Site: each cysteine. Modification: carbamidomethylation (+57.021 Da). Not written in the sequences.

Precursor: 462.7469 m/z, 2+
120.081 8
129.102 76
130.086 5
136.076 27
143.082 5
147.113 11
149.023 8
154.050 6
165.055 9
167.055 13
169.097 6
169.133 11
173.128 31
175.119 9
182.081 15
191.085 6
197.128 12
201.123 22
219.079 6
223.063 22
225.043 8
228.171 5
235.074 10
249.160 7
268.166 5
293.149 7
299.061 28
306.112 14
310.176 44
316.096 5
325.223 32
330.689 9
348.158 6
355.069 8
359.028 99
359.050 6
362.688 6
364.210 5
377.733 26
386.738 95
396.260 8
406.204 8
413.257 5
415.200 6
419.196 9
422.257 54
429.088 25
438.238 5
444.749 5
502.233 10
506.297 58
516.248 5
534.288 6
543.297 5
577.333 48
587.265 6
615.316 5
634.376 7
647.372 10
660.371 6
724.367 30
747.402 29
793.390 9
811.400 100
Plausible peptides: {"ISM[Oxidation]APVKY": 0.99}
Modifications: oxidation on M3
Calculated mass: 923.4786 Da
Explained intensity: 45%
Source protein: Secreted aspartic protease 5 (SAP5, P43094)
Organism: Candida albicans
Neutral mass: 923.479 Da
Order not fixed by the main ion series: none
Assignments:
y7 811.400
y4 506.297
y5 577.333
y2 310.176
internal PVK 325.223
a2 173.128
y6 724.367
y7-CH4SO 747.402
immonium Y 136.076
b2 201.123
y1 182.081
internal SM[Oxidation]A 306.112
b4 419.196
y7-H2O 793.390
y6-CH4SO²⁺ 330.689
y7²⁺ 406.204
internal APVK 396.260
y2-NH3 293.149
b3 348.158
y6²⁺ 362.688
y6-CH4SO 660.371
internal M[Oxidation]APV 415.200
b5 516.248
b6 615.316
internal APV 268.166

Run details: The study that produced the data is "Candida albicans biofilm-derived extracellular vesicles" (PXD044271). The biological material was derived from Candida albicans. Recorded for this sample: strain: SC5314; material: biofilm-derived extracellular vesicles; medium: RPMI 1640 with HEPES; time: 48 h biofilm growth. The protease used was trypsin. Data acquired on Q Exactive HF.